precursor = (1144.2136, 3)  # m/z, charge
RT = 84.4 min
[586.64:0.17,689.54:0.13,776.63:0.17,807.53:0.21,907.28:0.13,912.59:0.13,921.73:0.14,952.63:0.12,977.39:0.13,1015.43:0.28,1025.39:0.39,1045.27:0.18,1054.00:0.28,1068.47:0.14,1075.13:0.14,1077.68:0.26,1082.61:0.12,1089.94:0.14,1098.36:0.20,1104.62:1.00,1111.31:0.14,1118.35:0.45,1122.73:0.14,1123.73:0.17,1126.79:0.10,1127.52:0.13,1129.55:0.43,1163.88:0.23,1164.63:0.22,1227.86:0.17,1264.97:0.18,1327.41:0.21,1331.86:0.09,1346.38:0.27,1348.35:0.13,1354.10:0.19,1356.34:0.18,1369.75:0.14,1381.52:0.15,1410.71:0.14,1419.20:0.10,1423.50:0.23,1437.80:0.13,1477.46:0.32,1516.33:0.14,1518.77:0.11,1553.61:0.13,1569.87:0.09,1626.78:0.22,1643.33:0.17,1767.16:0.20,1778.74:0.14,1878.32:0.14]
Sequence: unknown

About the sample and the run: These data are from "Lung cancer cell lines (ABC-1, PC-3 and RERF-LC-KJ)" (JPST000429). The sample was taken from Homo sapiens. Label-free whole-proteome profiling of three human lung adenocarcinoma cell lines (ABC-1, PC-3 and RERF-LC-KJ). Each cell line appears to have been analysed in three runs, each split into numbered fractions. Recorded for this sample: strain: PC-3; material: cells; health: lung adenocarcinoma. The proteins underwent trypsin digestion. MS/MS on LTQ Orbitrap, fragmentation by CID. Fragment m/z values are accurate only to about 0.5.